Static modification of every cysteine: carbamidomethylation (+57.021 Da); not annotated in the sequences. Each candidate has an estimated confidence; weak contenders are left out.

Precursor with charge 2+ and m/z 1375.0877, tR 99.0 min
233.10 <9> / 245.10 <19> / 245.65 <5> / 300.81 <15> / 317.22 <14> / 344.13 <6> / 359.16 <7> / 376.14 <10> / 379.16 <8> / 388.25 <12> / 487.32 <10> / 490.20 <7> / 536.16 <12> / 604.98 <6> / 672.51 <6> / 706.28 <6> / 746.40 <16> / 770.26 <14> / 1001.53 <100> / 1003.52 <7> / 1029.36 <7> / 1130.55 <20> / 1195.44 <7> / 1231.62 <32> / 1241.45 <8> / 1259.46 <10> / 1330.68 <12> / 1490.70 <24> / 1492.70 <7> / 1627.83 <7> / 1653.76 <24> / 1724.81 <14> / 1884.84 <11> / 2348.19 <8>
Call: MTEQPM[+15.9949]MCAYCVTEPSAGSDVAGIK, 65%; MTEQPMM[+15.9949]CAYCVTEPSAGSDVAGIK, 30%
The site of the modification is ambiguous.
Precursor neutral mass: 2748.161 Da
Labelled peaks (first sequence): y11 at 1001.53, y13 at 1231.62, y16 at 1653.76, y15 at 1490.70, y12 at 1130.55, int. PM[+15.9949] at 245.10, y8 at 746.40, y3 at 317.22, y17 at 1724.81, int. PM[+15.9949]MC at 536.16, y4 at 388.25, y14 at 1330.68, y18 at 1884.84, int. PM[+15.9949]M at 376.14, b10 at 1259.46, y5 at 487.32, b2 at 233.10, b10-H2O at 1241.45, b4 at 490.20, int. TEQ at 359.16, b3-H2O at 344.13

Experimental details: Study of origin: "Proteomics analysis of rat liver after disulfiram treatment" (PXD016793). The sample under study is from Rattus norvegicus. Conditions of this sample: strain: Sprague-Dawley; material: liver; treatment: disulfiram; dose: 100 mg/kg body weight; medium: standard diet; time: 12 weeks. Digestion enzyme: trypsin. Recorded with HCD fragmentation (instrument: Q Exactive).